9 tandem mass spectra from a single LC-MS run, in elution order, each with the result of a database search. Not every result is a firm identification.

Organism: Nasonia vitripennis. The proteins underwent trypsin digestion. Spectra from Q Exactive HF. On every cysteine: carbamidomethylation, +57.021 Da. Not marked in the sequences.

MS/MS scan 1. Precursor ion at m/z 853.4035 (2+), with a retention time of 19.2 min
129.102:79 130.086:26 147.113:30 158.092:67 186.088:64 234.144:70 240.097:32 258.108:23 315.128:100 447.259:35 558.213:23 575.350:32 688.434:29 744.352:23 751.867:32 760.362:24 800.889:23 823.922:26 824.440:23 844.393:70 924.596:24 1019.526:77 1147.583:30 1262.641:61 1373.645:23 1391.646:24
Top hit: NAEQDQSEDIKNVSK with an M+1 precursor (99%)
Taxon: Nasonia vitripennis
Explained peaks:
129.102  y1-H2O
130.086  y1-NH3
147.113  y1
158.092  a2
186.088  b2
234.144  y2
240.097  int. EQ-H2O
258.108  int. EQ
315.128  b3
447.259  y4
558.213  b5
575.350  y5
688.434  y6
751.867  y13-NH3 2+
760.362  y13 2+
844.393  prec-NH3 2+
1019.526  y9
1147.583  y10
1262.641  y11
1373.645  y12-NH3

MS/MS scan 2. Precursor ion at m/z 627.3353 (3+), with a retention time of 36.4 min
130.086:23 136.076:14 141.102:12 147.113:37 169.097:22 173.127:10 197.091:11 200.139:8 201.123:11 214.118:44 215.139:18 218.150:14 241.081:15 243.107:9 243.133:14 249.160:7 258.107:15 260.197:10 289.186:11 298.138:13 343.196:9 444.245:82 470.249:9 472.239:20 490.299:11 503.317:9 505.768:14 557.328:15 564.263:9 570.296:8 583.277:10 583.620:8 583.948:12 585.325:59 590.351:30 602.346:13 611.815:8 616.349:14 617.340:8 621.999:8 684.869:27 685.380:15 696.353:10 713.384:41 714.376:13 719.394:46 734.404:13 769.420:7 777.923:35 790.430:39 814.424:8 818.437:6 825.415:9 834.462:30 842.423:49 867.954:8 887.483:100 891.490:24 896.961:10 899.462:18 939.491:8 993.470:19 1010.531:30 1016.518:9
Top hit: EKDRRPSAIHDEANLK with an M+1 precursor (35%) or RATTATGSPPRPATAPEAK (5%)
Explained peaks, taking the likeliest candidate:
130.086  y1-NH3
147.113  y1
260.197  y2
343.196  b5 2+
470.249  y8 2+
505.768  y9 2+
685.380  b5
939.491  y8
1010.531  y9

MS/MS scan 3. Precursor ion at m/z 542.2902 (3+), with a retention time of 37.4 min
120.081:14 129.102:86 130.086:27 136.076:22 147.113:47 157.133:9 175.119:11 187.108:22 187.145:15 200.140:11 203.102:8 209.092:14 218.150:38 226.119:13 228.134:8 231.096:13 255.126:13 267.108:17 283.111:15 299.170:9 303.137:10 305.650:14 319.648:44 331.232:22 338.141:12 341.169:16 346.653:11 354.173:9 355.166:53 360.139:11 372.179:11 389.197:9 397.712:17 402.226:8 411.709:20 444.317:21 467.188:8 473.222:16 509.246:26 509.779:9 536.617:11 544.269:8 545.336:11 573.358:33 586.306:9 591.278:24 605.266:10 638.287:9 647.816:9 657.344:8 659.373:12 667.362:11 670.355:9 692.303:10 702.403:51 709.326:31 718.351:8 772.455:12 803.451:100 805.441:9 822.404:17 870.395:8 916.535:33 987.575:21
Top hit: HEAIVKNVHDLLAK plus a potassium ion in place of a proton (+37.956 Da), site not determined (90%)
Explained peaks:
129.102  y1-H2O
130.086  y1-NH3
147.113  y1
200.140  y2-H2O
218.150  y2
226.119  b4 2+
267.108  b2
331.232  y3
338.141  b3
444.317  y4
536.617  prec-NH3 3+
591.278  b10 2+
647.816  b11 2+

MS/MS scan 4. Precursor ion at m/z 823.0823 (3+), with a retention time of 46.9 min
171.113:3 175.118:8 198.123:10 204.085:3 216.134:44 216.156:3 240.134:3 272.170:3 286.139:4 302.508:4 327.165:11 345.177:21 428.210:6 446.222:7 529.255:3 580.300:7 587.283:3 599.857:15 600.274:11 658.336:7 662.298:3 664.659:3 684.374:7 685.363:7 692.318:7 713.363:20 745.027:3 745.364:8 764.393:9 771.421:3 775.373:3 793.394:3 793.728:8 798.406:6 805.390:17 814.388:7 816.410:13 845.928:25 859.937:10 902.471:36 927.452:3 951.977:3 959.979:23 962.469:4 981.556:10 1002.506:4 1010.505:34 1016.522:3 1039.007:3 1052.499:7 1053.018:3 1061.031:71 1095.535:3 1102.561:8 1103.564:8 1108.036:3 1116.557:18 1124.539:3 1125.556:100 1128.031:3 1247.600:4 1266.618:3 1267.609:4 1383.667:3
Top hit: SKETTDIYCTREPLLAFHQR with an M+2 precursor (99%)
Taxon: Nasonia vitripennis
Explained peaks:
175.118  y1
198.123  b2-H2O
216.134  b2
327.165  b3-H2O
345.177  b3
428.210  b4-H2O
446.222  b4
529.255  b5-H2O
600.274  b10 2+
658.336  y5
662.298  b6
684.374  y11 2+
764.393  y12 2+
771.421  y6
775.373  b7
816.410  prec-H2O 3+
845.928  y13 2+
902.471  y14 2+
959.979  y15 2+
981.556  y8
1010.505  y16 2+
1052.499  y17-NH3 2+
1061.031  y17 2+
1116.557  y18-H2O 2+
1125.556  y18 2+

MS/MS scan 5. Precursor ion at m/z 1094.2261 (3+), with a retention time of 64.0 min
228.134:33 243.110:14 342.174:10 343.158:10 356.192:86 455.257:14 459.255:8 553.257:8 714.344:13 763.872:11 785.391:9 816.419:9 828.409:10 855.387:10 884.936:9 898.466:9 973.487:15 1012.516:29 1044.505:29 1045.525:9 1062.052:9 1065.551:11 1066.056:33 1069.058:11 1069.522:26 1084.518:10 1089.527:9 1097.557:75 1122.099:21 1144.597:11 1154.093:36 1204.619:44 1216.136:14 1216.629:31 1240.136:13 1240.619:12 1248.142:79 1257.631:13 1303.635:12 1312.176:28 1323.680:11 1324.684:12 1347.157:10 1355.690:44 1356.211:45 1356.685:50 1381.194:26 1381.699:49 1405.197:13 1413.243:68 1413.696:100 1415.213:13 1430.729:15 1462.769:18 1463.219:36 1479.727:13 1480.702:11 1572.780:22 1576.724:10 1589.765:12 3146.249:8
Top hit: INQVDSQSTLGNGVVIQVSGELSNAGHPM[Oxidation]RR with an M+1 precursor (85%)
Explained peaks:
228.134  b2
243.110  int. NQ
342.174  int. NQV
356.192  b3
455.257  b4
553.257  b5-NH3
714.344  y13 2+
763.872  y14 2+
785.391  b7
855.387  b8-NH3
1069.058  y20 2+
1069.522  b10-NH3
1097.557  y21 2+
1122.099  y22-CH4SO 2+
1154.093  y22 2+
1204.619  y23 2+
1216.136  y24-CH4SO 2+
1216.629  y24-CH4SO 2+ 13C
1248.142  y24 2+
1257.631  b12
1303.635  y25-NH3 2+
1312.176  y25 2+
1323.680  y26-CH4SO 2+
1347.157  y26-NH3 2+
1355.690  y26 2+
1413.696  b14

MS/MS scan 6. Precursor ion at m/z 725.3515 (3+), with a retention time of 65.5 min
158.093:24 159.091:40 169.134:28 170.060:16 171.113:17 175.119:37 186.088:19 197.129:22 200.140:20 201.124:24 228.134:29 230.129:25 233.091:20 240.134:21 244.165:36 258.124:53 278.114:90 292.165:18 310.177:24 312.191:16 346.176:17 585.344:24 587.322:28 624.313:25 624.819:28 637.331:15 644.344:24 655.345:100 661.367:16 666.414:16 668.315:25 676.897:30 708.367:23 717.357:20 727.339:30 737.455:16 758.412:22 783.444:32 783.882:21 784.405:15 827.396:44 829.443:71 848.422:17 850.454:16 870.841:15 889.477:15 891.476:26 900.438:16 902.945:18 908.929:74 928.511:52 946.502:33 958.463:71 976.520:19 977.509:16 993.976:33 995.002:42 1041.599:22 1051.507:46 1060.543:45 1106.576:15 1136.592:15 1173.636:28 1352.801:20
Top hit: WAVYSIYSNSLERNDAER with an M+1 precursor (90%)
Explained peaks:
158.093  y1-NH3
159.091  imm(W)
175.119  y1
230.129  a2
258.124  b2
727.339  y12 2+
783.882  y13 2+
827.396  y14 2+
908.929  y15 2+
958.463  y16 2+
993.976  y17 2+

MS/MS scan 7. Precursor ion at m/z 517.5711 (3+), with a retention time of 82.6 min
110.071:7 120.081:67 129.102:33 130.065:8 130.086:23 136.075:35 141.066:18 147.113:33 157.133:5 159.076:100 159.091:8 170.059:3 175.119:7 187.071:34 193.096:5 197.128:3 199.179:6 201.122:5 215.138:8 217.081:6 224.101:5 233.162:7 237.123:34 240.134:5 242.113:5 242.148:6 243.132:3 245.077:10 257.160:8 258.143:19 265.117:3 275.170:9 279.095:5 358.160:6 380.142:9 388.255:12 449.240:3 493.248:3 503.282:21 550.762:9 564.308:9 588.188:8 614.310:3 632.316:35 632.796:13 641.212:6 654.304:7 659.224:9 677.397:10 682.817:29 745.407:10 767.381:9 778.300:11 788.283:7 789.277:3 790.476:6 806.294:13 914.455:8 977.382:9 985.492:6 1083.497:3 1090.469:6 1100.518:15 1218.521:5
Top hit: DATYDAFLEDLQK and a sodium ion in place of a proton (+21.982 Da), position not fixed by the fragments (90%)
Taxon: Nasonia vitripennis
Explained peaks:
120.081  imm(F)
129.102  y1-H2O
130.086  y1-NH3
136.075  imm(Y)
147.113  y1
159.076  a2
187.071  b2
237.123  int. TY-CO
242.148  int. LQ
257.160  y2-H2O
258.143  y2-NH3
265.117  int. TY
275.170  y2
279.095  int. YD
380.142  int. TYD
388.255  y3
493.248  y8 2+
503.282  y4
550.762  y9 2+
654.304  y5
682.817  y11 2+
767.381  y6
914.455  y7
985.492  y8
1083.497  y9-NH3
1100.518  y9

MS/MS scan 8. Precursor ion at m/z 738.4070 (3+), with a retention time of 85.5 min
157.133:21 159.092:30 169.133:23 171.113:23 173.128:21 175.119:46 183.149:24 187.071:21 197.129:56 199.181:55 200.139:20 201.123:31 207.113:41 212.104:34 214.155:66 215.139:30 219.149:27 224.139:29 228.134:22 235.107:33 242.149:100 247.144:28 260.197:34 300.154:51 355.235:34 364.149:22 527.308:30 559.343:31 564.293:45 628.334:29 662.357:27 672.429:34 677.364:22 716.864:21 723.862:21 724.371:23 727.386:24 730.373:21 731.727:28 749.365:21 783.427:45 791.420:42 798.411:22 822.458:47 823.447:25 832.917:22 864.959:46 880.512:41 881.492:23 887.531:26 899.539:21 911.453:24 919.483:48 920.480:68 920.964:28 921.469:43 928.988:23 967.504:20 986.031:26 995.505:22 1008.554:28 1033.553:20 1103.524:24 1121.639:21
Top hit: QLIQYLEAMLQHQNQLIK with an M+2 precursor (99%)
Taxon: Nasonia vitripennis
Explained peaks:
214.155  a2
224.139  b2-H2O
242.149  b2
260.197  y2
355.235  b3
628.334  b5-H2O
662.357  y11 2+
731.727  prec-H2O 3+
783.427  y13 2+
864.959  y14 2+
880.512  y7
911.453  b15-NH3 2+
920.480  y15-NH3 2+
928.988  y15 2+
967.504  b16-H2O 2+
1008.554  y8
1033.553  y17-NH3 2+
1121.639  y9

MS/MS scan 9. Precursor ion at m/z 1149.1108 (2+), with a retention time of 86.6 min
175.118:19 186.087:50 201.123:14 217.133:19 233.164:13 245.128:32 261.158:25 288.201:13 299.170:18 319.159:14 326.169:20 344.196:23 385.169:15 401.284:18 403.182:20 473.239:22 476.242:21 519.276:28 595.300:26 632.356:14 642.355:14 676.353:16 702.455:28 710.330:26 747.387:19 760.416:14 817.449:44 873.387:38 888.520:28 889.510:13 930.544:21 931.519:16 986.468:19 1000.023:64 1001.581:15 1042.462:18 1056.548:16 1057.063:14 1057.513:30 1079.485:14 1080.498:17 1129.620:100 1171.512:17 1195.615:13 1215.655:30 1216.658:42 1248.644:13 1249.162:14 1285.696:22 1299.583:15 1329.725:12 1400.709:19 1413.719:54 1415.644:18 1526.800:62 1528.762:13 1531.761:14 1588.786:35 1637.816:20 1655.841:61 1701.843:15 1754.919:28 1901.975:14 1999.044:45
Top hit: IFVSFLGMDGVPATLATVSNQK with an M+2 precursor (90%)
Taxon: Nasonia vitripennis
Explained peaks:
233.164  a2
261.158  b2
476.242  y4
676.353  y6
747.387  y7
1129.620  y11
1285.696  y13
1400.709  y14
1531.761  y15
1588.786  y16
1701.843  y17